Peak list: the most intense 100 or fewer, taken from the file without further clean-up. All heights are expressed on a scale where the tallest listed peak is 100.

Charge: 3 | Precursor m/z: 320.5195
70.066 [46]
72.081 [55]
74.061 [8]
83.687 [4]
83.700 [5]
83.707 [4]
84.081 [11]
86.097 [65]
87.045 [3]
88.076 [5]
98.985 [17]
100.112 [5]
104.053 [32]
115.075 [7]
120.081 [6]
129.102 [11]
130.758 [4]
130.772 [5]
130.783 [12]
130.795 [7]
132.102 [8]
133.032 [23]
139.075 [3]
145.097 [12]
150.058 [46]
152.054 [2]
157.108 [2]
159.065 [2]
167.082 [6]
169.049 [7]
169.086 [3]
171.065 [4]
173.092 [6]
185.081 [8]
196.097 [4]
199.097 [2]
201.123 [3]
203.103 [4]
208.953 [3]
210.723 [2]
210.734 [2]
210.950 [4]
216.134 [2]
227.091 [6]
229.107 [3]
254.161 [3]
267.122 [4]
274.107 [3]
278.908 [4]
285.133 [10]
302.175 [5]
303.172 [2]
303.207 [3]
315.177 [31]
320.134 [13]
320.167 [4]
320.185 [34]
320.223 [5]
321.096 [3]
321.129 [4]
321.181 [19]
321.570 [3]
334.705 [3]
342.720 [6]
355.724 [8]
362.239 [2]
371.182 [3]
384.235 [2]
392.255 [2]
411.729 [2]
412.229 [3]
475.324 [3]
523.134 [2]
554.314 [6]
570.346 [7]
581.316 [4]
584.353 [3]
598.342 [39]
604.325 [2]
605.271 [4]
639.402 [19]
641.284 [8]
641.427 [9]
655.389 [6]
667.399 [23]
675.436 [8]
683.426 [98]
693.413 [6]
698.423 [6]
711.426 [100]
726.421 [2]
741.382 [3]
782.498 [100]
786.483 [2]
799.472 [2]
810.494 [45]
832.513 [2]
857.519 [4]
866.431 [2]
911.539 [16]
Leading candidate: RPRSTLVM (98%)
Elemental formula: C40H74N14O11S | Calculated monoisotopic mass: 958.5382 Da | Mass error: -1.6 ppm | Share of listed intensity explained: 55% | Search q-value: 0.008 | Taxon: Homo sapiens | Order taken from the database: R1-P2, R3-T5
Labelled peaks: 70.07 is imm(P) | 72.08 is imm(V) | 74.06 is imm(T) | 86.10 is imm(L/I) | 104.05 is imm(M) | 150.06 is y1 | 254.16 is b2 | 392.26 is b3-H2O | 570.35 is a5 | 581.32 is b5-NH3 | 598.34 is b5 | 683.43 is a6 | 693.41 is b6-H2O | 711.43 is b6 | 782.50 is a7 | 810.49 is b7

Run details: Taxonomy: Homo sapiens. Sample conditions: material: lung tumor tissue; clinical group: non-small cell lung carcinoma; extract: MHC class I immunoprecipitation (W6/32), eluted peptides. Proteolytic digestion was not part of the sample preparation. The experiment used orbitrap as its mass spectrometer.